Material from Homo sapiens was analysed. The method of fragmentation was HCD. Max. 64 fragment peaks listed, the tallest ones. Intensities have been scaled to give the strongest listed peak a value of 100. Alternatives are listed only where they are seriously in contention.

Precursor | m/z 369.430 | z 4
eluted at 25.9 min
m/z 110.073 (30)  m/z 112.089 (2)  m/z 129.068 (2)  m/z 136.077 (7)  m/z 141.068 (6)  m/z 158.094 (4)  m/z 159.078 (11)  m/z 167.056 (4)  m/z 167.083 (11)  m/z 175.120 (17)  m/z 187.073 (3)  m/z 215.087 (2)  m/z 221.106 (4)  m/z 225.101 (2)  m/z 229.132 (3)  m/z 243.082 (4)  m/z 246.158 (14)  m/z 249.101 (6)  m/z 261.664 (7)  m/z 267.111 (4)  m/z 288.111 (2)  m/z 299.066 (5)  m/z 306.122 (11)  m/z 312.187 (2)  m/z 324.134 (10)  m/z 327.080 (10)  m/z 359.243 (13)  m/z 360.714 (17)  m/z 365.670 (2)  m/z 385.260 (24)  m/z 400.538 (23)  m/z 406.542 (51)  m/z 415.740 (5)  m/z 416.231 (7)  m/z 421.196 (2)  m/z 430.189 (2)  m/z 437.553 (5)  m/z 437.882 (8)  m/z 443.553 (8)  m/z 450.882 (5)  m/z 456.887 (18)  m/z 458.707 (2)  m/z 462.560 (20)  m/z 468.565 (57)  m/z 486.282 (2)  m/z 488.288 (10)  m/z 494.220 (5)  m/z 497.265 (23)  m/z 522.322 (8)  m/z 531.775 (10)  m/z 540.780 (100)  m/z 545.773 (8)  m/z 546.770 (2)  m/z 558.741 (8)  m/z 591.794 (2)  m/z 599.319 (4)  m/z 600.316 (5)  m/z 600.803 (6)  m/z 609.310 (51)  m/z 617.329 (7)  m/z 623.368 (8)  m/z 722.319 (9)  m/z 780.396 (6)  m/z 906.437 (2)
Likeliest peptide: AGEHSGRYEELAR (confidence 0.90)
PTMs: none
Calculated monoisotopic mass: 1473.6961 Da
Explained intensity: 65%
Cleavages seen: 11 of 12
Protein: Monoglyceride lipase (MGLL, Q99685)
Protein's organism: Homo sapiens
Observed mass: 1473.691 Da
Order not fixed by the main ion series: G6-R7
Peak labels: immonium H = 110.07 | immonium R-NH3 = 112.09 | b2 = 129.07 | immonium Y = 136.08 | y1-NH3 = 158.09 | int. GE-CO = 159.08 | y1 = 175.12 | int. GE = 187.07 | int. HS = 225.10 | y2-NH3 = 229.13 | y2 = 246.16 | int. EH-H2O = 249.10 | int. EH = 267.11 | int. GEH-H2O = 306.12 | int. GEH = 324.13 | y3 = 359.24 | y10^3+ = 406.54 | y12^3+ = 468.57 | y4 = 488.29 | b9^2+ = 494.22 | y8^2+ = 497.27 | y9-H2O^2+ = 531.78 | y9^2+ = 540.78 | b10^2+ = 558.74 | y5-H2O = 599.32 | y10^2+ = 609.31 | y5 = 617.33 | y6 = 780.40